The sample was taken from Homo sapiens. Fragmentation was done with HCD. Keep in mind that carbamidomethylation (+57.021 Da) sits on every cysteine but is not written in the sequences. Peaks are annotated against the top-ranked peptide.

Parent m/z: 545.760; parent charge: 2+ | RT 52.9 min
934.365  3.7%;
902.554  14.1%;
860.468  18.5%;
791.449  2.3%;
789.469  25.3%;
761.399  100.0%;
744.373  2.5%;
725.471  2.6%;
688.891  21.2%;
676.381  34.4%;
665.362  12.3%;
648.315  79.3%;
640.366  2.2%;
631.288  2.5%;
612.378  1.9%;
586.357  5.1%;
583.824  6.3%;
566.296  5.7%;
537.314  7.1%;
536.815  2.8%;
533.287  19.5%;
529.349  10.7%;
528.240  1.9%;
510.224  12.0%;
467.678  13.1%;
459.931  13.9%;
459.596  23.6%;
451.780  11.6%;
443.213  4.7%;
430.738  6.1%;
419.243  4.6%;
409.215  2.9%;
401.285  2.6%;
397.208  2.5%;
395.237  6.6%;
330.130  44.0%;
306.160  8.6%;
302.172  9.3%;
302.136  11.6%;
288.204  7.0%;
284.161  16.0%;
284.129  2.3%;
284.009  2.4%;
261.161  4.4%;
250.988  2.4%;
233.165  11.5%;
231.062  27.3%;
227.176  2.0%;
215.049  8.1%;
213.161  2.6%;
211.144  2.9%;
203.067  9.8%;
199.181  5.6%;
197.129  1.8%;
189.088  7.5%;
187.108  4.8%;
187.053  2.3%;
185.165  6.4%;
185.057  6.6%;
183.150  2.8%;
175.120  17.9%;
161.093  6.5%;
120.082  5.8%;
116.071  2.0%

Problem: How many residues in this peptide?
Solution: 9 residues.

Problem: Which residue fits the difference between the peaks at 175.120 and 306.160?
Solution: The spacing comes out at 131.040. That corresponds to methionine (M), residue mass 131.040.

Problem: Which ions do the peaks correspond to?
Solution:
y(1): 175.120
y(2): 306.160
y(3): 419.243
y(4): 533.287
y(5): 648.315
y(6): 761.399
y(7): 860.468
y(7)^2: 430.738
b(2): 231.062
b(3): 330.130
b(4): 443.213
y(5)-NH3: 631.288
y(6)-NH3: 744.373
a(2): 203.067
a(3): 302.136
int. VI-CO: 185.165
int. VI: 213.161

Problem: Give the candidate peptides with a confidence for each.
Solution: DDVIDNIMR (prob. 90%)

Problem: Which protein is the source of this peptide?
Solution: Transcription factor EB (TFEB, P19484), residues 158 to 166.

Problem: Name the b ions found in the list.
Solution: b2, b3 and b4.